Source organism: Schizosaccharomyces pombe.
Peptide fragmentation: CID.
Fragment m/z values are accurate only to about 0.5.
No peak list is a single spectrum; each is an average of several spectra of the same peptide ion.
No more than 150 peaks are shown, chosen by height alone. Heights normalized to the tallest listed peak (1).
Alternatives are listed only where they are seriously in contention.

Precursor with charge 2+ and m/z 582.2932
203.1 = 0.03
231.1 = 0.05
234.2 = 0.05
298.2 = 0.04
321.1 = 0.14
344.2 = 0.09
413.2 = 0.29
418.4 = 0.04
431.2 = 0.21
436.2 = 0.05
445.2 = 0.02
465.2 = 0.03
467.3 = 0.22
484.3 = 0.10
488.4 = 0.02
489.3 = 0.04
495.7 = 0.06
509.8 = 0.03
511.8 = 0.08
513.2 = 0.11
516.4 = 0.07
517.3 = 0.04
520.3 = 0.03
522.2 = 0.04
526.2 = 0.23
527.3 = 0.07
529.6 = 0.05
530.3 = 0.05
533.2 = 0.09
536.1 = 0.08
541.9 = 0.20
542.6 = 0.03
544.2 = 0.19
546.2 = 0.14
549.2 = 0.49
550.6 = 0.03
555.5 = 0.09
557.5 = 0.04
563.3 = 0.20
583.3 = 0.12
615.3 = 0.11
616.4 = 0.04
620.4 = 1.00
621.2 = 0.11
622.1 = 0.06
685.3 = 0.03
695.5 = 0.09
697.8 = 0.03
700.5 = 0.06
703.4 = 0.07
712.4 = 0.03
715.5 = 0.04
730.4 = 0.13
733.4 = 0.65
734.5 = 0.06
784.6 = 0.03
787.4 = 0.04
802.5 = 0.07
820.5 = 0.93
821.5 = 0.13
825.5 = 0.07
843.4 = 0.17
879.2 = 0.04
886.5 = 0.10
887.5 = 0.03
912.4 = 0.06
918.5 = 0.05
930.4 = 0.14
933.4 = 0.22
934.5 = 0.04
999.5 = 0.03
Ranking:
1) DDLSLADLSSK (confidence 0.99)
Formula: C48H82N12O21 | Calculated monoisotopic mass: 1162.5717 Da | Intensity explained: 69% | Protein match: Chromatin-remodeling ATPase INO80 (ino80, O14148) | Species: Schizosaccharomyces pombe
Fragment ions:
mz,ion
234.2,y2
321.1,y3
549.2,y5
620.4,y6
733.4,y7
820.5,y8
933.4,y9
467.3,y9(2+)
231.1,b2
344.2,b3
431.2,b4
544.2,b5
615.3,b6
730.4,b7
843.4,b8
930.4,b9
715.5,y7-H2O
802.5,y8-H2O
413.2,b4-H2O
526.2,b5-H2O
712.4,b7-H2O
825.5,b8-H2O
912.4,b9-H2O
999.5,b10-H2O
203.1,a2
527.3,b5-H2O isotope
616.4,b6 isotope
734.5,y7 isotope
821.5,y8 isotope
934.5,y9 isotope